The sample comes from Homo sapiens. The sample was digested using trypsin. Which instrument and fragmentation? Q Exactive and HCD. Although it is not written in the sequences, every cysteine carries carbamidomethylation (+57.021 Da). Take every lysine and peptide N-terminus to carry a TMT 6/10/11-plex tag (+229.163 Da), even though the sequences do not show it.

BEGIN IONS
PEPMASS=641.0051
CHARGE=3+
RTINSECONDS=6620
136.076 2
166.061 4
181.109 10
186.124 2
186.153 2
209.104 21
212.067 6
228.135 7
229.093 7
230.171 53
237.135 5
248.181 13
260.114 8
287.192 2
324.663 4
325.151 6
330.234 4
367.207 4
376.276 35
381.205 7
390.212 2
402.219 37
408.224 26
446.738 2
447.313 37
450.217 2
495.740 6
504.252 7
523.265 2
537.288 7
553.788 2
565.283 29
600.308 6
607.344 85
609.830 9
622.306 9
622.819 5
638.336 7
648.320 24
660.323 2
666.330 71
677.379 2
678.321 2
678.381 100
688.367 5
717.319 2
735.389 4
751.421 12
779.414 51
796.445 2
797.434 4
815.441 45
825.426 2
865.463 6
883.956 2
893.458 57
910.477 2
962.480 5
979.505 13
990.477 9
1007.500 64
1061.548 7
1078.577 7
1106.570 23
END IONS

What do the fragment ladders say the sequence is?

The neutral mass of the precursor (m/z 641.0051, 3+) is 1919.993 Da.

y series, reading in from the C-terminus, initial value water plus a proton (19.018):
y1 376.276: +357.258 = K(+229.16)
y2 447.313: +71.037 = A
y3 607.344: +160.031 = C(+57.02)
y4 678.381: +71.037 = A
y5 815.441: +137.060 = H
Spacing between the final y ion and MH+: 1105.56 = an unresolved gap

b series, read from the N-terminus, starting from a proton (1.007):
b1 287.192: +286.185 = G with the terminal +229.16
b2 402.219: +115.027 = D
b3 565.283: +163.064 = Y
b4 666.330: +101.047 = T
b5 779.414: +113.084 = L/I
b6 893.458: +114.044 = N
b7 1007.500: +114.042 = N
b8 1106.570: +99.070 = V

This spectrum was matched to GDYTLNNVHACAK, which has a computed mass of 1919.993 Da. Caveat: nothing in these steps tells L from I.

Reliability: 99%
Peak identities: 678.381 [y4] | 607.344 [y3] | 666.330 [b4] | 1007.500 [b7] | 893.458 [b6] | 230.171 [cleaved tag] | 779.414 [b5] | 815.441 [y5] | 447.313 [y2] | 402.219 [b2] | 376.276 [y1] | 565.283 [b3] | 408.224 [y5^2] | 648.320 [b4-H2O] | 1106.570 [b8] | 209.104 [internal HA] | 979.505 [a7] | 751.421 [a5] | 181.109 [internal HA-CO] | 990.477 [b7-NH3] | 1078.577 [a8] | 638.336 [a4] | 229.093 [internal NN] | 228.135 [internal LN] | 537.288 [a3] | 865.463 [a6] | 237.135 [internal VH] | 136.076 [Imm-Y] | 287.192 [b1]